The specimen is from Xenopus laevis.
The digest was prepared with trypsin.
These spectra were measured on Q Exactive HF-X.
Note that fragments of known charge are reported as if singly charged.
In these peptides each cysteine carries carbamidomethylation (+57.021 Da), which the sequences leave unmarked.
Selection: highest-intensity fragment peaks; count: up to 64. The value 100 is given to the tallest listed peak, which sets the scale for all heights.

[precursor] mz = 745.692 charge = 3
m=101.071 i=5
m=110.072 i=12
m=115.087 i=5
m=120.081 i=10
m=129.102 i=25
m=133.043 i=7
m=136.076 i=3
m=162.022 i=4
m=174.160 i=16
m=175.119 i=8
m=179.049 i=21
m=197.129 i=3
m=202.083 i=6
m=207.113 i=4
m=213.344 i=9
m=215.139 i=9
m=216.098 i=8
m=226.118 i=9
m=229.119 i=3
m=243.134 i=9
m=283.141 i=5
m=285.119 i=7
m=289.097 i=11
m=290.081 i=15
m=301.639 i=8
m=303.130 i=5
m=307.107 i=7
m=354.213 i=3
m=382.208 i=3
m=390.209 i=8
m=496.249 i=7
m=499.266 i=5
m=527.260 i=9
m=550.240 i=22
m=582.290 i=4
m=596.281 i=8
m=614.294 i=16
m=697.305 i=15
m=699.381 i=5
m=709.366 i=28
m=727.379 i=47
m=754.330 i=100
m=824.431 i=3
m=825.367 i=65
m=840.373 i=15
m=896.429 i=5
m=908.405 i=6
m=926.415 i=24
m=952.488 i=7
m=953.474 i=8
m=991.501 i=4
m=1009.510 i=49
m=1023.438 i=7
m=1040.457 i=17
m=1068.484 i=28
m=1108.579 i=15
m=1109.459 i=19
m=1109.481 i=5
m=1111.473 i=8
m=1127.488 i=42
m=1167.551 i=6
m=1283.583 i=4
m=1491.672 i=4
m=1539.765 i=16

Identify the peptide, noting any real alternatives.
{"LEFHSLPQGVSNTAGFCTNR": "99%"}

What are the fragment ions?
101.071 (imm. Q), 110.072 (imm. H), 120.081 (imm. F), 133.043 (imm. C(cam)), 175.119 (y1+), 202.083 (internal SN), 215.139 (a2+), 216.098 (internal NT), 226.118 (internal PQ), 243.134 (b2+), 283.141 (internal PQG), 285.119 (internal SNT-H2O), 303.130 (internal SNT), 382.208 (internal PQGV), 496.249 (b9-H2O++), 499.266 (a4+), 527.260 (b4+), 550.240 (y4+), 596.281 (b5-H2O+), 614.294 (b5+), 697.305 (y5+), 699.381 (a6+), 709.366 (b6-H2O+), 727.379 (b6+), 754.330 (y6+), 824.431 (b7+), 825.367 (y7+), 908.405 (y8-H2O+), 926.415 (y8+), 952.488 (b8+), 991.501 (b9-H2O+), 1009.510 (b9+), 1023.438 (y9-NH3+), 1040.457 (y9+), 1108.579 (b10+), 1109.481 (y10-H2O+), 1127.488 (y10+), 1283.583 (y12+), 1491.672 (y14-NH3+)

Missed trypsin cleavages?
No.